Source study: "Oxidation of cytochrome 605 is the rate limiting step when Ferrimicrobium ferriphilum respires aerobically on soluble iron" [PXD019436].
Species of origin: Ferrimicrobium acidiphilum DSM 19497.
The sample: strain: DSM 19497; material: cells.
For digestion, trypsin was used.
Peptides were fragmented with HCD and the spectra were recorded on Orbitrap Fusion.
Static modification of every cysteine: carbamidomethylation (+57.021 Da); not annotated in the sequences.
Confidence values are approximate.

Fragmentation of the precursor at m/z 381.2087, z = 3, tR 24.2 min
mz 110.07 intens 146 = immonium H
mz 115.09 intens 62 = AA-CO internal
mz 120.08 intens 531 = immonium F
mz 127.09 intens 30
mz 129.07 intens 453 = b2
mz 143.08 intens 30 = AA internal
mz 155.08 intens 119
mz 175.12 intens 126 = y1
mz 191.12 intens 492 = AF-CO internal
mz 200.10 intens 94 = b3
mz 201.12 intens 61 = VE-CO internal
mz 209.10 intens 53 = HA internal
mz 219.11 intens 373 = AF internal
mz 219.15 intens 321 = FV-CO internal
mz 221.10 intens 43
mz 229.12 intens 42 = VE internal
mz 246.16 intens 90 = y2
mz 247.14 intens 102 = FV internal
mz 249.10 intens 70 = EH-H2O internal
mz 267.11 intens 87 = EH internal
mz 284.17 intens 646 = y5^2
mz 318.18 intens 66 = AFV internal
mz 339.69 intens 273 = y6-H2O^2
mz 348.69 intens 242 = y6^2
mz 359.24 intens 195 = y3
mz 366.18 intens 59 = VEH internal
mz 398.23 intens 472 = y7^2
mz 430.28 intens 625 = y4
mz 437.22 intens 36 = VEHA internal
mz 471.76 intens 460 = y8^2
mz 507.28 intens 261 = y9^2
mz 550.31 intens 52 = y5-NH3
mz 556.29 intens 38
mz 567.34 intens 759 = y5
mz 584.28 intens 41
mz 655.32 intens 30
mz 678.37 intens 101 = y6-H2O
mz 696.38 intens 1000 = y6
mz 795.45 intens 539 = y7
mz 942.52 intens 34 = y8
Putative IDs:
1. GAAFVEHALAR: near certain
Mods: none; Theoretical neutral mass: 1140.6040 Da; Bond coverage: 9 of 10; Species: Ferrimicrobium acidiphilum; Order not shown by the fragments: G1-A2